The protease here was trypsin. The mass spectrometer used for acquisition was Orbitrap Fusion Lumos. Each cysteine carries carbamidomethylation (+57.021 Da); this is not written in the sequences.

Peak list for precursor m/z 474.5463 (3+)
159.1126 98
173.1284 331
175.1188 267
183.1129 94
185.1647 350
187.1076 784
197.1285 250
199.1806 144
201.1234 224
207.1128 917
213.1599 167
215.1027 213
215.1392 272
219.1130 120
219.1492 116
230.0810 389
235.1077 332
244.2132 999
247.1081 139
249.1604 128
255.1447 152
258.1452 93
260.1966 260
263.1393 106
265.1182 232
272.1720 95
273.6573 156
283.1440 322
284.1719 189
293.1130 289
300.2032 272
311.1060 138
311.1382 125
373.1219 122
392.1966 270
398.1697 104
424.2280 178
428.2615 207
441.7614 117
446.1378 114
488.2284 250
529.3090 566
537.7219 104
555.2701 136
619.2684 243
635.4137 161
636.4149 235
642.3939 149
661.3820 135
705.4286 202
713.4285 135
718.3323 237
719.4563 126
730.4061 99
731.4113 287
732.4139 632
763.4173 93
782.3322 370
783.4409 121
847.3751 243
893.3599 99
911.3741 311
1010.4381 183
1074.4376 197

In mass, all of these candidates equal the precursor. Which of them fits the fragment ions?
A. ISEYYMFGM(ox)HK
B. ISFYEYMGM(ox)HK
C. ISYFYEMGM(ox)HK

B, which is ISFYEYMGM(ox)HK.

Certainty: 0.98
Annotation: y6 (782.3322), a2 (173.1284), y7 (911.3741), y4 (488.2284), y5 (619.2684), y7-CH4SO (847.3751), y6-CH4SO (718.3323), b2 (201.1234), y8 (1074.4376), y2 (284.1719), y8-CH4SO (1010.4381), y4-CH4SO (424.2280), y5-CH4SO (555.2701), y8(2+) (537.7219), y7-H2O (893.3599), b2-H2O (183.1129)